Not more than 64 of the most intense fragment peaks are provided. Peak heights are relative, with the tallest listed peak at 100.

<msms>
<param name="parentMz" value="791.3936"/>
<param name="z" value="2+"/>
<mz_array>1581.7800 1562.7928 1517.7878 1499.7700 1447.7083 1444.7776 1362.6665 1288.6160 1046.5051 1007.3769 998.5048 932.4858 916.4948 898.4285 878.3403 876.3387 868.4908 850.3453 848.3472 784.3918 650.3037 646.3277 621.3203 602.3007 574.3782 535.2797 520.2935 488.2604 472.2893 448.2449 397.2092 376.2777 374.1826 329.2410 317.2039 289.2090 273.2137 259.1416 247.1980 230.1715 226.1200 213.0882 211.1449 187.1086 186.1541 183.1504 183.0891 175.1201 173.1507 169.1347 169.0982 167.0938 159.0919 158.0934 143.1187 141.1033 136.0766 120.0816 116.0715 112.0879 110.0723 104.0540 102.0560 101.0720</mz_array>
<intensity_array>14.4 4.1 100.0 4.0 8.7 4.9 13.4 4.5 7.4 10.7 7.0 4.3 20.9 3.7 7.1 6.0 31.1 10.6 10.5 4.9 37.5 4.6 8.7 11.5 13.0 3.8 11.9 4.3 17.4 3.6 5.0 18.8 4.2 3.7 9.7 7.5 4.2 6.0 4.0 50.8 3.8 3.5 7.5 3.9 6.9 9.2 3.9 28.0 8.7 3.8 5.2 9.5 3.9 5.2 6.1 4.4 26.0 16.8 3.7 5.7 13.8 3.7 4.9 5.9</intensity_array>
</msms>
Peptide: [TMT6plex]-SMSDPIADM[Oxidation]LTR, high / [TMT6plex]-SMSDP[Oxidation]IADMLTR, very low
Same sequence; the site is what is uncertain.
Chemical formula: C62[13C]4H113N16[15N]O23S2 | Theoretical neutral mass: 1580.7741 Da | Precursor error: -0.9 ppm | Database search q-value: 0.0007 | Protein match: Small ribosomal subunit protein uS8 (rpsH, Q0K633) | Position in protein: 2-13 | Taxon: Cupriavidus necator
Peak assignments (top candidate): 230.1715 [intact tag] | 650.3037 [b4] | 868.4908 [y8-CH4SO] | 175.1201 [y1] | 472.2893 [y4-CH4SO] | 1581.7800 [p] | 317.2039 [b1] | 289.2090 [a1] | 1046.5051 [b8] | 259.1416 [y2-NH3] | 112.0879 [Imm-R-NH3] | 158.0934 [y1-NH3] | 1288.6160 [b10-H2O] | 932.4858 [y8] | 535.2797 [b3] | 104.0540 [Imm-M] | 448.2449 [b2]

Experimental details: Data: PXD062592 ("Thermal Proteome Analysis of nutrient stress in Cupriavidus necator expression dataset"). Sample species: Cupriavidus necator H16. Sample conditions: strain: H16; material: cells. For digestion, trypsin was used. MS instrument: Q Exactive. These are deconvoluted peaks, so an ion of higher charge, the precursor included, can appear at its 1+ m/z.